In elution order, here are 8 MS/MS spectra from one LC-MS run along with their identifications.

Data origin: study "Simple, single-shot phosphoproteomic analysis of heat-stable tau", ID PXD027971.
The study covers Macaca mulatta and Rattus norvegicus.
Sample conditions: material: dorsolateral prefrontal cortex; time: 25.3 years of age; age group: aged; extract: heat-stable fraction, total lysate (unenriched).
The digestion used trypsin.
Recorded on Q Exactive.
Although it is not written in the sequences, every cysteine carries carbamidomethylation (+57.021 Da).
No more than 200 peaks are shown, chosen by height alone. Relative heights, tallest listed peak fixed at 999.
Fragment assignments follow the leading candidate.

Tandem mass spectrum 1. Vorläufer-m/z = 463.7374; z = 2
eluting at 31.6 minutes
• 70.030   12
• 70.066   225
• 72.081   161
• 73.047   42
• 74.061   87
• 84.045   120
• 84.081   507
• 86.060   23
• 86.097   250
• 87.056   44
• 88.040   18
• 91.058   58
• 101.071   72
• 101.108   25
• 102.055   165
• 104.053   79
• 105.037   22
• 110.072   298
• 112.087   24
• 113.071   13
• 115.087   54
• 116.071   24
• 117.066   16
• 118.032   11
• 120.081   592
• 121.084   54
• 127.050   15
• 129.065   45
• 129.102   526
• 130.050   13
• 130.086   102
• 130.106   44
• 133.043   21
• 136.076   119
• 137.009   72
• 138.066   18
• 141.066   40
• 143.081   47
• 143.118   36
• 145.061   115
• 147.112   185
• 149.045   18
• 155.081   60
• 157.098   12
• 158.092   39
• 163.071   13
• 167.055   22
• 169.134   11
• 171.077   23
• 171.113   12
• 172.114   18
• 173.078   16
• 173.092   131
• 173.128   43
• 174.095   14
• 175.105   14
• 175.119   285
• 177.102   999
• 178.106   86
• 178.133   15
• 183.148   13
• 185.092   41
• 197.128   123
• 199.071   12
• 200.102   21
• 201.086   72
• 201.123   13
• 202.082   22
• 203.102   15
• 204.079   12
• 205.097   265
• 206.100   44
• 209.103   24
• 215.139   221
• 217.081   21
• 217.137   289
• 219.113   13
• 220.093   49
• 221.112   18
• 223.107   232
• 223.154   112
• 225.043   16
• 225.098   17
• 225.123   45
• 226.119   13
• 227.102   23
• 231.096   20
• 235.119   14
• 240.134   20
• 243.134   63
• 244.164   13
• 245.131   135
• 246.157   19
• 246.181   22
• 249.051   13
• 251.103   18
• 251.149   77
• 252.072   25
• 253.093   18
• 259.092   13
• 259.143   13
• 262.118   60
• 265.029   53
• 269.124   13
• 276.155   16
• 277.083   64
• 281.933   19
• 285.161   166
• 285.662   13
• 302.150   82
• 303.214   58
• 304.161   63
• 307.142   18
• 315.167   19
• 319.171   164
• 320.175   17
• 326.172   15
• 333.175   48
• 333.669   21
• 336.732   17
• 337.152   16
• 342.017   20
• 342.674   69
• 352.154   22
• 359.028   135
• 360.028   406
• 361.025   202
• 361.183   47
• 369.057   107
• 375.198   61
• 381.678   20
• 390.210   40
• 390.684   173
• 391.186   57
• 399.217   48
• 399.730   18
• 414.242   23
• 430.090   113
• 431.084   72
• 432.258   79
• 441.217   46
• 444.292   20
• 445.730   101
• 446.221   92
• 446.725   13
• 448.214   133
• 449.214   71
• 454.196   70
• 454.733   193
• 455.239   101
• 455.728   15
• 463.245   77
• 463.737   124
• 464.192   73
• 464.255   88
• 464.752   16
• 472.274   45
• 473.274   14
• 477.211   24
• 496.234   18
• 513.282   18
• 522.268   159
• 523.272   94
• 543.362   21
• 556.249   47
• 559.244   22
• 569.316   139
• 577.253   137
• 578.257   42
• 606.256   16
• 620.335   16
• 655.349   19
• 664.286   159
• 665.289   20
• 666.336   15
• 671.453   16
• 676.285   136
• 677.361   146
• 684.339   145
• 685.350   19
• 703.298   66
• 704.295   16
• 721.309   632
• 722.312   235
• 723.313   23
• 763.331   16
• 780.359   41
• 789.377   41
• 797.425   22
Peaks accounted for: 147.112 is y1 +K, 303.214 is y2 +R, 432.258 is y3 +E, 569.316 is y4 +H, 285.161 is y4²⁺, 684.339 is y5 +D, 342.674 is y5²⁺, 797.425 is y6 +L, 399.217 is y6²⁺, 243.134 is b2 +EL, 780.359 is b6, 390.684 is b6²⁺, 129.102 is y1-H2O, 130.086 is y1-NH3, 414.242 is y3-H2O, 276.155 is y4-H2O²⁺, 666.336 is y5-H2O, 333.669 is y5-H2O²⁺, 390.210 is y6-H2O²⁺, 225.123 is b2-H2O, 477.211 is b4-H2O, 606.256 is b5-H2O, 763.331 is b6-NH3, 381.678 is b6-H2O²⁺, 102.055 is a1, 215.139 is a2, 454.733 is parent-H2O²⁺, 463.737 is parent²⁺, 84.045 is immonium E-H2O, 84.081 is immonium K-NH3, 86.097 is immonium L/I, 88.040 is immonium D, 101.108 is immonium K, 110.072 is immonium H, 112.087 is immonium R-NH3, 130.106 is y1-H2O iso1, 285.662 is y4²⁺ iso1, 391.186 is b6²⁺ iso1, 455.239 is parent-H2O²⁺ iso1
ID: ELDHERK
Confidence: 99%
Calculated monoisotopic mass: 925.4617 Da
Bond coverage: 6 of 6
Probable second peptide in the scan: GFGSEEGSR/2 at m/z 463.20, with 175.119 is y1, 205.097 is b2, 262.118 is b3, 319.171 is y3, 448.214 is y4, 577.253 is y5, 664.286 is y6, 721.309 is y7

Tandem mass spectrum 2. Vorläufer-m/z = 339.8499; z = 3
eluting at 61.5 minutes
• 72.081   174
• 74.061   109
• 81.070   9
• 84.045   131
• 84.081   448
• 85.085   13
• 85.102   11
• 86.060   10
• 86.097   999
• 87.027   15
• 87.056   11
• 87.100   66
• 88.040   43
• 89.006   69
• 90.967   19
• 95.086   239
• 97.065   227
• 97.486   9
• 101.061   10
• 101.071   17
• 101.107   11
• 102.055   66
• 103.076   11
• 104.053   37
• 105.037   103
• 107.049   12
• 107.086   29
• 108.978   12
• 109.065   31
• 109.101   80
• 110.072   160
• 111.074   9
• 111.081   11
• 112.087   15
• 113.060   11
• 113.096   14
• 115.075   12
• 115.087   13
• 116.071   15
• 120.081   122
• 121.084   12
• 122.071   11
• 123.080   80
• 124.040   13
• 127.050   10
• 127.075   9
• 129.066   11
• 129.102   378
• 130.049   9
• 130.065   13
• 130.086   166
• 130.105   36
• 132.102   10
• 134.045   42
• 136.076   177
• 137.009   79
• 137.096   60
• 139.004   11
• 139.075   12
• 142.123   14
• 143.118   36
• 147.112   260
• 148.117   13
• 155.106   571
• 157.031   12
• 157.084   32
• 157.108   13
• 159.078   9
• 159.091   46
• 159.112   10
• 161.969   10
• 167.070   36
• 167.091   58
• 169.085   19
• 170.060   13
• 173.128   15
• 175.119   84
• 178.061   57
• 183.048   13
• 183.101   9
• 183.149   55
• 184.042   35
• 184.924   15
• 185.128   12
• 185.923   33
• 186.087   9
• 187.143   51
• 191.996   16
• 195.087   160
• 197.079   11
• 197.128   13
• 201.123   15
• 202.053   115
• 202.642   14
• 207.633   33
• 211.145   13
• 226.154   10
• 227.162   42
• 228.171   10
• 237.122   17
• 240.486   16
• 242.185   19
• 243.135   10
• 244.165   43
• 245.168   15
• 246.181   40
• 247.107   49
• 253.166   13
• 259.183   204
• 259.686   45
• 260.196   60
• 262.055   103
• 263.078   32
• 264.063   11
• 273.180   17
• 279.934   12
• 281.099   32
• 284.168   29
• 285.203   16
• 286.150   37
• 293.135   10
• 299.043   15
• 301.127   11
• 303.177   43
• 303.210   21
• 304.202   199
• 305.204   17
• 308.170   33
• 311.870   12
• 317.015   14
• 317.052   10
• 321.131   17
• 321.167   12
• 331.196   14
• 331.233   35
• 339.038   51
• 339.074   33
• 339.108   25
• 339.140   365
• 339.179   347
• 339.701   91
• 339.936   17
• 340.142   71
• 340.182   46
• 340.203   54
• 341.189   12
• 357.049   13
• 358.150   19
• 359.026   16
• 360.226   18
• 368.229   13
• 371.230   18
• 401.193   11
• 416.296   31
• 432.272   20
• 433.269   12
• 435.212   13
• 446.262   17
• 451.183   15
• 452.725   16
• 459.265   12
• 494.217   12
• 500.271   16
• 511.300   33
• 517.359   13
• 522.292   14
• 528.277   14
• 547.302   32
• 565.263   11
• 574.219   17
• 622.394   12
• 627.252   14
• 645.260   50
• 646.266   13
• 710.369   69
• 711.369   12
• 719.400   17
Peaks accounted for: 147.112 is y1 +K, 74.061 is y1²⁺, 260.196 is y2 +I, 331.233 is y3 +A, 446.262 is y4 +D, 547.302 is y5 +T, 710.369 is y6 +Y, 452.725 is y8²⁺ +GH, 308.170 is b3 +LGH, 129.102 is y1-H2O, 130.086 is y1-NH3, 242.185 is y2-H2O, 143.118 is a2, 358.150 is internal GHY, 451.183 is internal YTDA, 84.081 is immonium K-NH3, 86.097 is immonium L/I, 88.040 is immonium D, 101.107 is immonium K, 110.072 is immonium H, 136.076 is immonium Y, 85.085 is immonium K-NH3 iso1, 87.100 is immonium L/I iso1, 111.074 is immonium H iso1, 148.117 is y1 iso1, 711.369 is y6 iso1
ID: LGHYTDAIK
Confidence: 99%
Calculated monoisotopic mass: 1016.5291 Da
Bond coverage: 7 of 8

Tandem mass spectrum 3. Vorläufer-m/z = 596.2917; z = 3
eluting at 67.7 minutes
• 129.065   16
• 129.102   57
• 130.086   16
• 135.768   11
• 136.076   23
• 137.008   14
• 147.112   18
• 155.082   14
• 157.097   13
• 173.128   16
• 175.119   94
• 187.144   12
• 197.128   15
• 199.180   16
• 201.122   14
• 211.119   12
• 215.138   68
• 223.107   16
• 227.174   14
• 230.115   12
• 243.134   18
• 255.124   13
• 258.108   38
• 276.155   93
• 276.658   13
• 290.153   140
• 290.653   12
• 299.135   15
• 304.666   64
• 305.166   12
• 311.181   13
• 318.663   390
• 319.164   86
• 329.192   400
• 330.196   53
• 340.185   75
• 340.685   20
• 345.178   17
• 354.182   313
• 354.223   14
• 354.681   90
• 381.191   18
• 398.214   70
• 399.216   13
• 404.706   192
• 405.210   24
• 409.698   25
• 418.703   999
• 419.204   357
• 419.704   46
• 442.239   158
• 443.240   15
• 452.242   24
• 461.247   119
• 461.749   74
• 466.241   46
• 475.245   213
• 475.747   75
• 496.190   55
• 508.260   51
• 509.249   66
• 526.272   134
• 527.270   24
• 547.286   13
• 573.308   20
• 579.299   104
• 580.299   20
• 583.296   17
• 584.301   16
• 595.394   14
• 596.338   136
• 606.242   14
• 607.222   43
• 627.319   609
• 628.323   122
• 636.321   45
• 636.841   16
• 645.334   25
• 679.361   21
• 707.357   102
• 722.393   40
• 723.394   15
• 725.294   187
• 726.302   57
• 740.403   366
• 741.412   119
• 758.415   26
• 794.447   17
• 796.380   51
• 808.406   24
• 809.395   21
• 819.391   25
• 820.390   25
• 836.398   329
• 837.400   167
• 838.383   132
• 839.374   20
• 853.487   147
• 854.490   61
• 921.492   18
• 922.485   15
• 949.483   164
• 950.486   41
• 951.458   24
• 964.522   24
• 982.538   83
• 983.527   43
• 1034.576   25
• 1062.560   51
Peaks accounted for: 175.119 is y1 +R, 329.192 is y3 +PG, 496.190 is y4 +S[Phospho], 725.294 is y6 +TQ, 838.383 is y7 +I, 951.458 is y8 +I, 442.239 is b4, 579.299 is b5 +H, 290.153 is b5²⁺, 636.321 is b6 +G, 318.663 is b6²⁺, 707.357 is b7 +A, 354.182 is b7²⁺, 836.398 is b8 +E, 418.703 is b8²⁺, 949.483 is b9 +I, 475.245 is b9²⁺, 1062.560 is b10 +I, 311.181 is y3-H2O, 398.214 is y4-H3PO4, 526.272 is y5-H3PO4, 606.242 is y5-H2O, 607.222 is y5-NH3, 627.319 is y6-H3PO4, 740.403 is y7-H3PO4, 853.487 is y8-H3PO4, 982.538 is y9-H3PO4, 211.119 is b2-NH3, 345.178 is b7-H2O²⁺, 409.698 is b8-H2O²⁺, 466.241 is b9-H2O²⁺, 573.308 is b11-H2O²⁺, 679.361 is a7, 808.406 is a8, 921.492 is a9, 1034.576 is a10, 129.065 is internal GA, 155.082 is internal PG, 187.144 is internal IT-CO, 197.128 is internal IT-H2O, 199.180 is internal II-CO, 215.138 is internal IT, 227.174 is internal II, 243.134 is internal EI, 258.108 is internal GAE, 508.260 is internal RVDH, 290.653 is b5²⁺ iso1, 319.164 is b6²⁺ iso1, 330.196 is y3 iso1, 354.681 is b7²⁺ iso1, 399.216 is y4-H3PO4 iso1, 419.204 is b8²⁺ iso1, 419.704 is b8²⁺ iso2, 443.240 is b4 iso1, 475.747 is b9²⁺ iso1, 580.299 is b5 iso1, 628.323 is y6-H3PO4 iso1, 726.302 is y6 iso1, 741.412 is y7-H3PO4 iso1, 837.400 is b8 iso1, 854.490 is y8-H3PO4 iso1, 950.486 is b9 iso1
ID: ARVDHGAEIITQS[Phospho]PGR
Confidence: 99%
Calculated monoisotopic mass: 1785.8523 Da
Bond coverage: 10 of 15

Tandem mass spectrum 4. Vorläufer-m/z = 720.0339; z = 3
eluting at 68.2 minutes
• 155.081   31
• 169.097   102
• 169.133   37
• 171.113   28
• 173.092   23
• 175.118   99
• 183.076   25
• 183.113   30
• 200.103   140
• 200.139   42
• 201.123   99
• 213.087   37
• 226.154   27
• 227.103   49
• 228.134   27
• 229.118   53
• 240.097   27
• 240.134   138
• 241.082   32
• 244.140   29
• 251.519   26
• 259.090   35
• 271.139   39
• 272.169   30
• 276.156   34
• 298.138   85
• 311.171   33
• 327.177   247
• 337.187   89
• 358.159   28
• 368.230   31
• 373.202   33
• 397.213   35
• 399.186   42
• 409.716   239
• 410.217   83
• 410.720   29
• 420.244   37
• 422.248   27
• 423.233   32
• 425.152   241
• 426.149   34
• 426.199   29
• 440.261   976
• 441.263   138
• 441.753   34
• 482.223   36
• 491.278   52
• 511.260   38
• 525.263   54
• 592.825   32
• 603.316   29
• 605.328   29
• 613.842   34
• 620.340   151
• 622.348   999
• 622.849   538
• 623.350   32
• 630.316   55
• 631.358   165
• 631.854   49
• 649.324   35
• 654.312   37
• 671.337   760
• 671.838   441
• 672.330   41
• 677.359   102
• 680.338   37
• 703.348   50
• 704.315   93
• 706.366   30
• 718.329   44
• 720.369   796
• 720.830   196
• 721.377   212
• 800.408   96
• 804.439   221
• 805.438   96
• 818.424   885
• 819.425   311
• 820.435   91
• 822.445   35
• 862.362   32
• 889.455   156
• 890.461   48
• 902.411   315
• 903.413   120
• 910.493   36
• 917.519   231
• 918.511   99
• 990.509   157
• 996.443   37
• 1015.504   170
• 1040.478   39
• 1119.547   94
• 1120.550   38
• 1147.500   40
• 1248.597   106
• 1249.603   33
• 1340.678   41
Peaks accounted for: 420.244 is y4, 491.278 is y5 +A, 818.424 is y8 +PTE, 409.716 is y8²⁺, 889.455 is y9 +A, 990.509 is y10 +T, 1119.547 is y11 +E, 1248.597 is y12 +E, 910.493 is b8, 1340.678 is b12, 703.348 is y7-H2O, 800.408 is y8-H2O, 240.134 is b2-H2O, 368.230 is b3-H2O, 397.213 is b7-H2O²⁺, 511.260 is b9-H2O²⁺, 298.138 is internal PAE, 358.159 is internal VEE, 399.186 is internal ETAP, 426.199 is internal PAEQ, 525.263 is internal PAEQV, 654.312 is internal PAEQVE, 410.217 is y8²⁺ iso1, 410.720 is y8²⁺ iso2, 819.425 is y8 iso1, 820.435 is y8 iso2, 890.461 is y9 iso1, 1120.550 is y11 iso1, 1249.603 is y12 iso1
ID: EKKPAEQVEETAPTEATATK
Confidence: 90%
Calculated monoisotopic mass: 2157.0801 Da
Bond coverage: 7 of 19

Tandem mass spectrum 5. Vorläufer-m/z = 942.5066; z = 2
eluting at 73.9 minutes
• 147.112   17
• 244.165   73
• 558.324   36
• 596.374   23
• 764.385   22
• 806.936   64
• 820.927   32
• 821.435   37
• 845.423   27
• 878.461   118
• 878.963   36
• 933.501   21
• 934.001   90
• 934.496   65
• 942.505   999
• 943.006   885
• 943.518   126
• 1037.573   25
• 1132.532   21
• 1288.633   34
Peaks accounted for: 147.112 is y1 +K, 244.165 is y2 +P, 596.374 is y6, 1037.573 is y10, 1288.633 is b12, 764.385 is b15²⁺ +PAA, 820.927 is b16²⁺ +L, 933.501 is parent-H2O²⁺, 934.001 is parent-NH3²⁺, 942.505 is parent²⁺, 821.435 is b16²⁺ iso1, 934.496 is parent-NH3²⁺ iso1, 943.006 is parent²⁺ iso1
ID: GGPRPRPEPSQEPAALPK
Confidence: 90%
Calculated monoisotopic mass: 1883.0013 Da
Bond coverage: 5 of 17

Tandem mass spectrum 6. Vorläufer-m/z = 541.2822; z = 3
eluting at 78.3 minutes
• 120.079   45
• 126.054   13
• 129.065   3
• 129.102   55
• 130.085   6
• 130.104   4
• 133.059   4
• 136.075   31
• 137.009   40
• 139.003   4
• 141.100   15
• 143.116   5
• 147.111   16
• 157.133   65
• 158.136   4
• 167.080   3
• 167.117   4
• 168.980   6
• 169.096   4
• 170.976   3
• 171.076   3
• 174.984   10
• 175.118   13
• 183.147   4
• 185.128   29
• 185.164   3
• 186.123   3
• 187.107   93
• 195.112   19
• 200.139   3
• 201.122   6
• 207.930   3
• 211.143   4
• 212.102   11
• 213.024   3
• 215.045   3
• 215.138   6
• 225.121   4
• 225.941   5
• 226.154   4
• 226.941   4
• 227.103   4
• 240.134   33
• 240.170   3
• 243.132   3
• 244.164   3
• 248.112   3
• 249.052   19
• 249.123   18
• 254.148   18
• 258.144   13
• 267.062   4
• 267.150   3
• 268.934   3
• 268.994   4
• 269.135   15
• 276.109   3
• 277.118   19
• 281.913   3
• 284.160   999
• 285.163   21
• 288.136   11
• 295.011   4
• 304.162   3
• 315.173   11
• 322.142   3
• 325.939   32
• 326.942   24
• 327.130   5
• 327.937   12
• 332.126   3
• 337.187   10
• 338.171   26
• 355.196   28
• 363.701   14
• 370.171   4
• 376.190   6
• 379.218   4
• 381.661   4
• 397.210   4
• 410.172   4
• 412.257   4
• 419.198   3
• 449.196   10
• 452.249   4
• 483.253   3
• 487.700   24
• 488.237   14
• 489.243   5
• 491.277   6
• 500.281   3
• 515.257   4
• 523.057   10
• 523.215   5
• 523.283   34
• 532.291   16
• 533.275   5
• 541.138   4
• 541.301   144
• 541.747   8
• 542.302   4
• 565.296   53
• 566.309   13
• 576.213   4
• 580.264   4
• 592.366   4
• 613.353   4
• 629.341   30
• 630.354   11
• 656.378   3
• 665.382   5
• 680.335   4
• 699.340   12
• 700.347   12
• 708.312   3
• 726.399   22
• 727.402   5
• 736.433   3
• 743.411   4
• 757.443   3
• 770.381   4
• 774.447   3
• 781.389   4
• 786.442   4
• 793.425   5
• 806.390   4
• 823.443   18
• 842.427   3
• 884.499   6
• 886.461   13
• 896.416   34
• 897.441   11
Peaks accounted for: 175.118 is y1 +R, 532.291 is y4 +PPY, 629.341 is y5 +P, 315.173 is y5²⁺, 726.399 is y6 +P, 363.701 is y6²⁺, 823.443 is y7 +P, 515.257 is y4-NH3, 781.389 is b9-H2O, 136.075 is immonium Y, 727.402 is y6 iso1
ID: TGPSGQSLAPPPPPYR
Confidence: 90%
Calculated monoisotopic mass: 1620.8260 Da
Bond coverage: 5 of 15

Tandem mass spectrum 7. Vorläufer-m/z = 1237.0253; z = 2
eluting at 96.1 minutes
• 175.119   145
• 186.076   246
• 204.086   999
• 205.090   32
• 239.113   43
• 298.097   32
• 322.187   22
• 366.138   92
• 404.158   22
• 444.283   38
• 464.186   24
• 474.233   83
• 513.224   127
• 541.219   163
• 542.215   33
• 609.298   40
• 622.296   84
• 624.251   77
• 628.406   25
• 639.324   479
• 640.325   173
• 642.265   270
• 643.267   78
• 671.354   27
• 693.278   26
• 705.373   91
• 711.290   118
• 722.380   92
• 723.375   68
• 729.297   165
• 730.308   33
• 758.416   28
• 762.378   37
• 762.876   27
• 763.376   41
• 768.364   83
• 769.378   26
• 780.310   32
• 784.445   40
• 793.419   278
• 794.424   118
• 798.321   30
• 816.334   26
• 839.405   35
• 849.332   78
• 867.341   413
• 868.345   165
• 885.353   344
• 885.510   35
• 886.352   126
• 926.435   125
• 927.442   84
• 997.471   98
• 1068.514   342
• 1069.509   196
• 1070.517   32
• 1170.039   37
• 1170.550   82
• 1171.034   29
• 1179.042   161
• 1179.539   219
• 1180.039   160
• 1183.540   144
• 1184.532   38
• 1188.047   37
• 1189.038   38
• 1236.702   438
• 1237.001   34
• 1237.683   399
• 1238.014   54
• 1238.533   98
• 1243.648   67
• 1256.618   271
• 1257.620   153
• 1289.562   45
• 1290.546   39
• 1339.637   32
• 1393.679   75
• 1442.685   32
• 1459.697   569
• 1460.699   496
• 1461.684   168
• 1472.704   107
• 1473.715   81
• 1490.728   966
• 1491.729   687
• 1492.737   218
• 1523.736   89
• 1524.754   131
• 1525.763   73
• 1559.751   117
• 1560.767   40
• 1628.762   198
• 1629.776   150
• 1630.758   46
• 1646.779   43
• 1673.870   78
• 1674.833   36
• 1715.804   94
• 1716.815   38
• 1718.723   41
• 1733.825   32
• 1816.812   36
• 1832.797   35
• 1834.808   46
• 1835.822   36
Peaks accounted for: 175.119 is y1 +R, 322.187 is y2 +F, 639.324 is y5 +PYG, 768.364 is y6 +E, 839.405 is y7 +A, 926.435 is y8 +S, 997.471 is y9 +A, 1068.514 is y10 +A, 1183.540 is y11 +D, 1393.679 is y13 +PI, 1490.728 is y14 +P, 404.158 is b4, 541.219 is b5 +H, 642.265 is b6 +T, 729.297 is b7 +S, 816.334 is b8 +S, 622.296 is y5-NH3, 1472.704 is y14-H2O, 1559.751 is y15-H3PO4, 1646.779 is y16-H3PO4, 1733.825 is y17-H3PO4, 624.251 is b6-H2O, 711.290 is b7-H2O, 798.321 is b8-H2O, 885.353 is b9-H3PO4, 513.224 is a5, 1188.047 is parent-H3PO4²⁺, 239.113 is internal HT, 298.097 is internal CH, 640.325 is y5 iso1, 643.267 is b6 iso1, 886.352 is b9-H3PO4 iso1, 927.442 is y8 iso1, 1069.509 is y10 iso1, 1070.517 is y10 iso2, 1473.715 is y14-H2O iso1, 1491.729 is y14 iso1, 1492.737 is y14 iso2, 1560.767 is y15-H3PO4 iso1
ID: TAACHTSSS[Phospho]PPIDAASAEPYGFR
Confidence: 99%
Calculated monoisotopic mass: 2472.0417 Da
Bond coverage: 16 of 22

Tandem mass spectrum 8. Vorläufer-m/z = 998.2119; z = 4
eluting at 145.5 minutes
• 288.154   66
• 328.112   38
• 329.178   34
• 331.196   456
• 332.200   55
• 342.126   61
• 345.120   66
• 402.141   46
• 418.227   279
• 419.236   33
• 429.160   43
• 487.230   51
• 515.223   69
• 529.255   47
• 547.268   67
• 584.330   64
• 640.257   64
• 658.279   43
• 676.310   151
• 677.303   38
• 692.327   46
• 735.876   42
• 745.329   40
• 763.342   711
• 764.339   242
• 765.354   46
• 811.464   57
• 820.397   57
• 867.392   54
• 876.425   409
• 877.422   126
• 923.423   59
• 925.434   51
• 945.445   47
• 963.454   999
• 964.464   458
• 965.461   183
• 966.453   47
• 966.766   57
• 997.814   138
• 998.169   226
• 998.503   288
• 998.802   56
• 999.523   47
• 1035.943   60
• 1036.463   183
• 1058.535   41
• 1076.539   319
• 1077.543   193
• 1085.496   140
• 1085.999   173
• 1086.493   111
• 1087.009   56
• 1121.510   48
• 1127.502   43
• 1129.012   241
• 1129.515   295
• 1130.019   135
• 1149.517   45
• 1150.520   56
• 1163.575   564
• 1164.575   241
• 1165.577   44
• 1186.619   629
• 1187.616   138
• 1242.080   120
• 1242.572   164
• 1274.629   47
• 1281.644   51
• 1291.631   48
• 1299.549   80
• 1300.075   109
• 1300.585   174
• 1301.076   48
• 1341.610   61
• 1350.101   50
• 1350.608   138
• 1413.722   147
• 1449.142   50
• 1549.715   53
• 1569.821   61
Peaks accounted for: 331.196 is y3 +PSK, 418.227 is y4 +S, 547.268 is y5 +E, 676.310 is y6 +E, 763.342 is y7 +S, 876.425 is y8 +L, 963.454 is y9 +S, 1076.539 is y10 +L, 1163.575 is y11 +S, 1291.631 is y12 +Q, 345.120 is b3 +SPC, 402.141 is b4 +G, 515.223 is b5 +L, 1149.517 is b10, 1085.496 is b18²⁺, 1129.012 is b19²⁺ +S, 1350.101 is b23²⁺, 529.255 is y5-H2O, 745.329 is y7-H2O, 945.445 is y9-H2O, 1058.535 is y10-H2O, 487.230 is a5, 288.154 is internal SLS, 329.178 is internal QSL, 342.126 is internal PED, 429.160 is internal SPED, 658.279 is internal PCGLTE, 332.200 is y3 iso1, 764.339 is y7 iso1, 877.422 is y8 iso1, 964.464 is y9 iso1, 965.461 is y9 iso2, 1077.543 is y10 iso1, 1085.999 is b18²⁺ iso1, 1086.493 is b18²⁺ iso2, 1129.515 is b19²⁺ iso1, 1130.019 is b19²⁺ iso2, 1150.520 is b10 iso1, 1164.575 is y11 iso1, 1165.577 is y11 iso2, 1350.608 is b23²⁺ iso1
ID: SPCGLTEQYLHTDRWPEVSPEDTQSLSLSEESPSK
Confidence: 99%
Calculated monoisotopic mass: 3988.8273 Da
Bond coverage: 16 of 34